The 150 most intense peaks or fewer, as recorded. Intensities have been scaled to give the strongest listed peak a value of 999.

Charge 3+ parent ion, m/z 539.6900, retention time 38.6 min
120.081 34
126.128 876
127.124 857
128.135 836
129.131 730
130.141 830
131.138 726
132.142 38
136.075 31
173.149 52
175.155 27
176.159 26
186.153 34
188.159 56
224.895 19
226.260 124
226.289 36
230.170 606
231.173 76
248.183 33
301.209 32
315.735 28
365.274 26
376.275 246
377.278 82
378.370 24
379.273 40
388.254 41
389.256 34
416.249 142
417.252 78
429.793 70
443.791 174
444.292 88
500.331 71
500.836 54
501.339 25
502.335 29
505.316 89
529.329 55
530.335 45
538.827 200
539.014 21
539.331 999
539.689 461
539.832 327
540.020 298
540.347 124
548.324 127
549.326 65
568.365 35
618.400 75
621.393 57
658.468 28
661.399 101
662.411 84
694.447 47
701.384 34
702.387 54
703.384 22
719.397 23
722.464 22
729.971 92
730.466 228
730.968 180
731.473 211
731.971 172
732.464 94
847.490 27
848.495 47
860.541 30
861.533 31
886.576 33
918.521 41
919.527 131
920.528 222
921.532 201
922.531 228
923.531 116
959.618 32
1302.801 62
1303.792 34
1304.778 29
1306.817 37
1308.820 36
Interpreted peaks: 126.128 reporter ion, 127.124 reporter ion, 128.135 reporter ion, 130.141 reporter ion, 129.131 reporter ion, 131.138 reporter ion, 230.170 whole tag, 539.689 precursor^3+, 540.020 precursor^3+ isotope, 376.275 y1, 443.791 b4^2+, 505.316 y2, 444.292 b4^2+ isotope, 377.278 y1 isotope, 231.173 whole tag isotope, 618.400 y3, 500.331 b5^2+, 621.393 b7^2+, 500.836 b5^2+ isotope, 379.273 b3^2+, 132.142 reporter ion isotope, 886.576 b4, 301.209 b1, 860.541 y5, 658.468 b2, 501.339 b5^2+ 2nd isotope
Proposed peptide: [TMT6plex]-AK[TMT6plex]VELIEK[TMT6plex]
Reliability: 99%
Alternative assignments: none found
Mods: a TMT 6/10/11-plex tag on the N-terminus, a TMT 6/10/11-plex tag on K2 and a TMT 6/10/11-plex tag on K8
Theoretical neutral mass: 1616.0481 Da
Precursor mass error: +0.0 ppm
Share of listed intensity explained: 57%
Bond coverage: 7 of 7
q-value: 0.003
Protein: Centromere protein F (CENPF, P49454)
Organism: Homo sapiens
Stretches of unproven order: none

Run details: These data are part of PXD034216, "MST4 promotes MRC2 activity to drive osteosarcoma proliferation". Source species: Homo sapiens. The sample: strain: SaOS-2; material: osteosarcoma cells; tmt mix: MST4 overexpression and empty vector control, three replicates each. Proteolysis: trypsin. Spectra were acquired by HCD fragmentation; the instrument was Orbitrap Fusion.